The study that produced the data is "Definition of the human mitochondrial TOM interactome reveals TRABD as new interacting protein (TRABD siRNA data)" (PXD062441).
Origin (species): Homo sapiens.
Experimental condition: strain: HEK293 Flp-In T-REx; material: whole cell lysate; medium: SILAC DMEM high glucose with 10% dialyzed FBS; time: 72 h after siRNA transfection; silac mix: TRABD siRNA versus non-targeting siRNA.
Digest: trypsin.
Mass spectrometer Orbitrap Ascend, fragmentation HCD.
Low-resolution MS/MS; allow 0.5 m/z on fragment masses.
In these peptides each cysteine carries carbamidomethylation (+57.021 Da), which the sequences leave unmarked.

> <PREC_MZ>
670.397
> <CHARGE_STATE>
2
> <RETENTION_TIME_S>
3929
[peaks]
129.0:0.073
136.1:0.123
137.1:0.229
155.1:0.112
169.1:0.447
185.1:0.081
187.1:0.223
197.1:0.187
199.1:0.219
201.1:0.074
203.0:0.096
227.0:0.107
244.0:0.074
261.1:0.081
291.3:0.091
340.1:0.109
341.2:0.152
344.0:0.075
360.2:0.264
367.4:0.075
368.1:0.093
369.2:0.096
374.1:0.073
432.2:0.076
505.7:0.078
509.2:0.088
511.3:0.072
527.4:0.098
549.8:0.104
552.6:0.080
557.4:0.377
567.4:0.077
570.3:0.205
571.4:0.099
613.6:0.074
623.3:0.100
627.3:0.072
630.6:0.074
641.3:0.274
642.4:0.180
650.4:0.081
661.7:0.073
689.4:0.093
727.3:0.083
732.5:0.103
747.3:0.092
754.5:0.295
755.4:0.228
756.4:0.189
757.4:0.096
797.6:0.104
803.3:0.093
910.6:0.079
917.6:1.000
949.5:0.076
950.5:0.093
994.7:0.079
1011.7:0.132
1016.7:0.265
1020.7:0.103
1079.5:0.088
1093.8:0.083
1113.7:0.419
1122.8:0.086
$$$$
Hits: {"LLPVYLNCVLK[Label:13C(6)15N(2)]": "high"}
Explained intensity: 40%
Bonds covered: 8 of 10
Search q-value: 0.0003
Organism: Homo sapiens
Neutral mass: 1338.779 Da
Marked peaks: 136.1 [Imm-Y]; 137.1 [y1-18]; 155.1 [y1]; 199.1 [a2]; 227.0 [b2]; 367.4 [y3]; 509.2 [y4-18 or y8(2+)]; 527.4 [y4]; 557.4 [y9(2+)]; 641.3 [y5]; 661.7 [parent-18(2+)]; 754.5 [y6]; 917.6 [y7]; 1016.7 [y8]; 1113.7 [y9]